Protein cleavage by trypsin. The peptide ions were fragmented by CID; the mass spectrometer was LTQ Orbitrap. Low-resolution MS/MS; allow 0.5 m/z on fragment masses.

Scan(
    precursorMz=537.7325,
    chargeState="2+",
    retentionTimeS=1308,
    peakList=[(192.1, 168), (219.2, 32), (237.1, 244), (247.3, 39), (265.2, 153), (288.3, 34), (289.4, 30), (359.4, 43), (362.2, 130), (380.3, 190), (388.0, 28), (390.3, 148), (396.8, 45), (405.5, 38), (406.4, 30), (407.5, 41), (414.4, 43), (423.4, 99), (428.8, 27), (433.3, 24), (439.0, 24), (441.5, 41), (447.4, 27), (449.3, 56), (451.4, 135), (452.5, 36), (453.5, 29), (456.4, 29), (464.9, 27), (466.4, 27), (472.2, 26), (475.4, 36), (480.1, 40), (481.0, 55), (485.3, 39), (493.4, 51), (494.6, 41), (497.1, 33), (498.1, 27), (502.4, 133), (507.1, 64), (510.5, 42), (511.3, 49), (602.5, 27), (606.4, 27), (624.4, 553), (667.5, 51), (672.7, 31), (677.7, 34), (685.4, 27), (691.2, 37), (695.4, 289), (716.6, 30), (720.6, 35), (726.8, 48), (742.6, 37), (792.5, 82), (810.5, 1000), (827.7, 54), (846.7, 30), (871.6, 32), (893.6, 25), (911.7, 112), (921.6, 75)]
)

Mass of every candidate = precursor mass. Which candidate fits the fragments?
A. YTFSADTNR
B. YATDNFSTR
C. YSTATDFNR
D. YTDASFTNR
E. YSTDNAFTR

D, which is YTDASFTNR.

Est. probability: 99%
Annotated peaks: 237.1 a2, 247.3 b2-18, 265.2 b2, 362.2 b3-18, 380.3 b3, 390.3 y3, 423.4 a4, 433.3 b4-18, 451.4 b4, 452.5 b4 iso1, 606.4 y5-18, 624.4 y5, 667.5 b6-18, 685.4 b6, 695.4 y6, 792.5 y7-18, 810.5 y7, 911.7 y8